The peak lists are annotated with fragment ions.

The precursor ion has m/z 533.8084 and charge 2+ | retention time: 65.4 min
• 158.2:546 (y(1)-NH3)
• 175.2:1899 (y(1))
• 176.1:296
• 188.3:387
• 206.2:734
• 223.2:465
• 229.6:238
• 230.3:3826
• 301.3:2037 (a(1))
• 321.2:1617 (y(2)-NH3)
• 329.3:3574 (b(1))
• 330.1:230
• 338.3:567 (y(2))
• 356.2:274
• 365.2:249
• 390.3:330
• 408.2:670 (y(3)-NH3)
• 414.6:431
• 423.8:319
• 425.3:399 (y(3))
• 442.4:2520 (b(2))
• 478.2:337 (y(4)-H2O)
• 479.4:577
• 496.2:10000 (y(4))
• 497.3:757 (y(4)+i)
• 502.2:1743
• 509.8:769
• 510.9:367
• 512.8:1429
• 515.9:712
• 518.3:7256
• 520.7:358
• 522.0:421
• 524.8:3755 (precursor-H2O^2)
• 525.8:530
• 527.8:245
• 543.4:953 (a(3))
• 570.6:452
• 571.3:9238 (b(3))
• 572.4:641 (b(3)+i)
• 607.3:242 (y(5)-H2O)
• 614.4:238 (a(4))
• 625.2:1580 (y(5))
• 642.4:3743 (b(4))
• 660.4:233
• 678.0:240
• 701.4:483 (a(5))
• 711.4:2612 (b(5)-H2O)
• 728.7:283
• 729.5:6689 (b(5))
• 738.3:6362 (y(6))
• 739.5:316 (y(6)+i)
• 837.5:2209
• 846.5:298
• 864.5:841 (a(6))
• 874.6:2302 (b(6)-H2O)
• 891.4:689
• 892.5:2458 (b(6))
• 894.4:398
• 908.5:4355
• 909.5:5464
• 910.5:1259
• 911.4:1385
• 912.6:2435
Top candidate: (+229.16)-VLEASYR
Match confidence: 99%
PTMs: a TMT 6/10/11-plex tag on the N-terminus
Bond coverage: 6 of 6
Protein match: Hect e3 ubiquitin (PAPYR_5914, A0ABQ8UIW6)
Location: 109-115
Protein's organism: Paratrimastix pyriformis
Peptide ends: one end was not made by the enzyme
Order not shown by the fragments: none

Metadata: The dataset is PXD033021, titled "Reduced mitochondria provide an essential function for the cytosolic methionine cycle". Organism of origin: Paratrimastix pyriformis. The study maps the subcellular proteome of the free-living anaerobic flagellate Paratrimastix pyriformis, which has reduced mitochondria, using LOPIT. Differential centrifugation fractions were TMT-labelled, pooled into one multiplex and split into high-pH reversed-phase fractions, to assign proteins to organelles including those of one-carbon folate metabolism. Experimental condition: material: cells; tmt channels: differential centrifugation subcellular fractions (LOPIT). The proteins underwent trypsin digestion. Tandem mass spectra were obtained on Orbitrap Fusion by means of CID fragmentation. Fragment tolerance: 0.5 m/z.